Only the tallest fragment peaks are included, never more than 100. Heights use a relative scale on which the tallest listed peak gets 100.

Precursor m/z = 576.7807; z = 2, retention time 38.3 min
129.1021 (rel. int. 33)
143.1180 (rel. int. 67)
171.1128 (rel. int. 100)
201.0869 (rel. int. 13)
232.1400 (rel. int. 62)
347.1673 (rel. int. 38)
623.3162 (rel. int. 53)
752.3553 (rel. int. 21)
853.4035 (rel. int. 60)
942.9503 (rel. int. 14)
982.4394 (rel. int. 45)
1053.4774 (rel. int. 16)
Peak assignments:
a2 143.1180
b2 171.1128
internal AE 201.0869
y2 232.1400
y3 347.1673
y5 623.3162
y6 752.3553
y7 853.4035
y8 982.4394
y9 1053.4774
Plausible peptides:
1) VAETEYIDGR 50%
2) VAETEYLDGR 50%
Mass alone cannot separate the I and L versions.

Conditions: Species: Microbacterium sp. Sample conditions: strain: Viu2A. The protease here was trypsin. MS/MS acquired on Q Exactive HF.